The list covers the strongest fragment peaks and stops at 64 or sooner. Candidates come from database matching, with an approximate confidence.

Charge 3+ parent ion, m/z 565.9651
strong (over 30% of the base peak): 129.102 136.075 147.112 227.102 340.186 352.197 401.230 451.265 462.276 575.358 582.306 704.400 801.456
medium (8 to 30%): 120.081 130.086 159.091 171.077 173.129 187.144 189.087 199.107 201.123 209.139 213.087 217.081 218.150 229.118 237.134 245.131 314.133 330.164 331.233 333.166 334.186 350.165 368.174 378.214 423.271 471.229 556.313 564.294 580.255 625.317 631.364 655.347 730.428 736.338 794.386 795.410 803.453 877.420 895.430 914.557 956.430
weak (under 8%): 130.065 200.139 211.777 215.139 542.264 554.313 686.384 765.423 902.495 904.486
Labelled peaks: 129.102: y1-18; 130.086: y1-17; 147.112: y1; 187.144: a2; 199.107: int(TP); 200.139: y2-18; 201.123: y2-17; 209.139: int(HV-28); 213.087: int(PD); 215.139: b2; 218.150: y2; 227.102: int(PE); 237.134: int(HV); 245.131: int(IM); 314.133: int(PDT); 331.233: y3; 334.186: b3-18; 340.186: b6^2+; 352.197: b3; 368.174: int(HVM); 401.230: y7^2+; 423.271: a4; 451.265: b4; 462.276: y4; 471.229: int(PEIM); 554.313: a5; 564.294: b5-18; 575.358: y5; 582.306: b5; 655.347: int(PEIMLA); 686.384: y6-18; 704.400: y6; 794.386: b7; 801.456: y7; 877.420: b8-18; 895.430: b8; 902.495: y8
Rank 1: TIHVMPDTPEIMLAK
Est. probability: 0.99
Modifications: none
Monoisotopic mass: 1694.8735 Da
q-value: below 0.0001
Measured neutral mass: 1694.873 Da
Probable co-eluting peptide: SELAVEILEK (2+), giving 217.081: b2; 330.164: b3; 631.364: y5; 730.428: y6; 914.557: y8

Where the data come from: The sample comes from Mus musculus. Peptides were produced with trypsin as the protease. Note that the data were acquired on Q Exactive HF with HCD fragmentation.